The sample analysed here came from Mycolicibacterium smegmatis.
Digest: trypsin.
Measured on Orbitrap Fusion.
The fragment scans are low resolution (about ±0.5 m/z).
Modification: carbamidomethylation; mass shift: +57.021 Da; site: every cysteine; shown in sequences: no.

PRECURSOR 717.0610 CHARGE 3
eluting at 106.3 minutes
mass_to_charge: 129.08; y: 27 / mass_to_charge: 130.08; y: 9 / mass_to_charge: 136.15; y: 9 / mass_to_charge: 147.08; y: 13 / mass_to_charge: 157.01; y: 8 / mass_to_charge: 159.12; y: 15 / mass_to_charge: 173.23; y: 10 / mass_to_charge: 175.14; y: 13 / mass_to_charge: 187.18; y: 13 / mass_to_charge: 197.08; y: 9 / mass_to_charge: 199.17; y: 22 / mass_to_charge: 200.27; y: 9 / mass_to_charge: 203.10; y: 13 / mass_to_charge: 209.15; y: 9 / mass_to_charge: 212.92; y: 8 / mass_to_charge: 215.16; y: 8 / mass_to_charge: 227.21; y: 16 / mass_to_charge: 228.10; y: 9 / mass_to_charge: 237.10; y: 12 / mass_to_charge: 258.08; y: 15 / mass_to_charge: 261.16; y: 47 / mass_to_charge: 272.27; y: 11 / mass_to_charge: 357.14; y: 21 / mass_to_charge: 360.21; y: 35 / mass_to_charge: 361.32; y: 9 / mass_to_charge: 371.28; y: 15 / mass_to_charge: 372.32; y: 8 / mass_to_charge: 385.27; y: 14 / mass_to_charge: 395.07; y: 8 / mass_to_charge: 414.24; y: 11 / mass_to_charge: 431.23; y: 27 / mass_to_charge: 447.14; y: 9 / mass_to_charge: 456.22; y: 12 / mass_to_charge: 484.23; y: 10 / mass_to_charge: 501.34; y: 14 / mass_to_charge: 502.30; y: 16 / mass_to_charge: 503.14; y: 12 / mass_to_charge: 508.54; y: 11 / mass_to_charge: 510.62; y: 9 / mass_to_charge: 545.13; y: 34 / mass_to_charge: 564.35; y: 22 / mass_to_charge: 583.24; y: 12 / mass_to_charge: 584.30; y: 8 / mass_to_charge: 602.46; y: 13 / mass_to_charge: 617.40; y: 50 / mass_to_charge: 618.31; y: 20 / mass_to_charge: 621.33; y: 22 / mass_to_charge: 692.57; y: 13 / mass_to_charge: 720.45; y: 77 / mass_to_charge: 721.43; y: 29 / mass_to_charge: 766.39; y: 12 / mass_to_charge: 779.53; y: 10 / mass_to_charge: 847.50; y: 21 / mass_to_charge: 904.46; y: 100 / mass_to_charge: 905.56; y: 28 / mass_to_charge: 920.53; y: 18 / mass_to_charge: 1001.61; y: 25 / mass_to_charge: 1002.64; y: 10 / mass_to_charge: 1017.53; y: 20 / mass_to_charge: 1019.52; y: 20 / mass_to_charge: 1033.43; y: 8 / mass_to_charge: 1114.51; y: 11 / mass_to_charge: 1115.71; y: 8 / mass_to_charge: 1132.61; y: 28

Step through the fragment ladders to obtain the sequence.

The 3+ precursor at m/z 717.0610 corresponds to a neutral mass of 2148.161 Da.

y series (read from the C-terminus; start 19.018, water plus a proton):
y1 147.08: +128.06 = K/Q
y 261.16: +114.08 = a gap consistent with N, or G + G
y 360.21: +99.05 = V
y 431.23: +71.02 = A
y 502.30: +71.07 = A
y 617.40: +115.10 = D
y 847.50: +230.10 = a gap that could be D + D, or E + T, or M + V
y 904.46: +56.96 = G
y 1017.53: +113.07 = L/I
From the last y ion up to MH+: 1131.64 = an unresolved gap

b ions in order from the N-terminus, measured from a proton (1.007):
b 157.01: +156.00 = a gap that could be R, or G + V
b 272.27: +115.26 = D
b 385.27: +113.00 = L/I
b 484.23: +98.96 = V
b 621.33: +137.10 = H
b 720.45: +99.12 = V
b 1019.52: +299.07 = a gap that could be L/I + W
b 1132.61: +113.09 = L/I

From these steps alone: [156.00]DLVHV[299.07]LLG[230.10]DAAV[114.08](K/Q). Each L may be isoleucine.

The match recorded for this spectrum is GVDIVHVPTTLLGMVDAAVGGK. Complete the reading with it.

GV weighs 156.090, for the gap of 156.00.
PTT weighs 299.148, for the gap of 299.07.
MV weighs 230.109, for the gap of 230.10.
GG weighs 114.043, for the gap of 114.08.
Whole peptide: calculated 2148.161 Da, measured 2148.161.

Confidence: 99%
Annotation:
129.08	a2 or y1-H2O
147.08	y1
157.01	b2
261.16	y3
272.27	b3
360.21	y4
361.32	y4 isotope
385.27	b4
414.24	y5-NH3
431.23	y5
484.23	b5
502.30	y6
617.40	y7
618.31	y7 isotope
621.33	b6
720.45	b7
721.43	b7 isotope
847.50	y9
904.46	y10
905.56	y10 isotope
1017.53	y11
1019.52	b10
1132.61	b11